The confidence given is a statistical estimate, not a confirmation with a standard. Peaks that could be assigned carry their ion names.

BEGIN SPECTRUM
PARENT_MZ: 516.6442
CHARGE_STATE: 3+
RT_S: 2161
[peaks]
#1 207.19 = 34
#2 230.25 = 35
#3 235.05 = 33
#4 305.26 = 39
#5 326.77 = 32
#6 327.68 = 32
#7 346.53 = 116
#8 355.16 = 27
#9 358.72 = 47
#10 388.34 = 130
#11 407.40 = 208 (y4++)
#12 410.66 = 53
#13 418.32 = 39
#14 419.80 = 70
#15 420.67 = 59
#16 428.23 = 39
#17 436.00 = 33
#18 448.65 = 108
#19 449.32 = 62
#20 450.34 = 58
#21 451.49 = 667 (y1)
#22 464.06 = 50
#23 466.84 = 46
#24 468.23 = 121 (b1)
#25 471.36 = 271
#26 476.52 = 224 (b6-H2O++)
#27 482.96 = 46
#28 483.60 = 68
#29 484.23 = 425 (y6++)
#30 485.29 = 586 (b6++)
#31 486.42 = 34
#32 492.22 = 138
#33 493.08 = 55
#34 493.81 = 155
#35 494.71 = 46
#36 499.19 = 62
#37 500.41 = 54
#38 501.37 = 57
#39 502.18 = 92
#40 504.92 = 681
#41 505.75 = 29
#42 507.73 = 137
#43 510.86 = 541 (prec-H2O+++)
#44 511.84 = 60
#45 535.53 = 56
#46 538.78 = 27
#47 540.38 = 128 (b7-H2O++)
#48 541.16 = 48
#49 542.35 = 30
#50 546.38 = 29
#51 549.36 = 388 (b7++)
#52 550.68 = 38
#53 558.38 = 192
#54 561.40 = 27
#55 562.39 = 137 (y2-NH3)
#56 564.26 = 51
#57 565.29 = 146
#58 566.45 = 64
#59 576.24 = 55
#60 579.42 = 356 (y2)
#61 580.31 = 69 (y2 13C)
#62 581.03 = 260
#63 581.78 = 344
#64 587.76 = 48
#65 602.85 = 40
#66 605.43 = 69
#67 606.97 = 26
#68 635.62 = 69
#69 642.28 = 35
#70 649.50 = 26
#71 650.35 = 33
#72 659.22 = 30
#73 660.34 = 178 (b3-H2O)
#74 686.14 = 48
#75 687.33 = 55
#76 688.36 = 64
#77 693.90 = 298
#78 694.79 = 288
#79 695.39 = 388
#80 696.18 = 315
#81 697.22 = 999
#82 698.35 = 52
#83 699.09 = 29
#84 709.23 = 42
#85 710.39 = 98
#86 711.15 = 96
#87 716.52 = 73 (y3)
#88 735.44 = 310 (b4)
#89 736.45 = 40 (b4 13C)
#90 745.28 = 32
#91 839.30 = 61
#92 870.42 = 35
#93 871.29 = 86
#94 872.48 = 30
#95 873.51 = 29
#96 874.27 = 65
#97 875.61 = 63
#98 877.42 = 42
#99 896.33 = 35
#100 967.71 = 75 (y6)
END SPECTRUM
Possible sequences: {"[TMTpro]-YLPGPHQK[TMTpro]": 0.99}
Formula: C60[13C]14H116N14[15N]4O17
Precursor error: -0.6 ppm
Matched intensity: 36%
Bonds covered: 6 of 7
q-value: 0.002
Observed mass: 1546.911 Da

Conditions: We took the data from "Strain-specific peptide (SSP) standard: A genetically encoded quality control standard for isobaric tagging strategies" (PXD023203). Taxon: Mus musculus. Recorded for this sample: material: liver; mixed channels: liver from 8 mouse strains (129S1/SvImJ, A/J, C57BL/6J, CAST/EiJ, NOD/ShiLtJ, NZO/HlLtJ, PWK/PhJ, WSB/EiJ). Peptides were generated by digestion with trypsin. Acquisition: CID on Orbitrap Eclipse. Fragment tolerance: 0.5 m/z.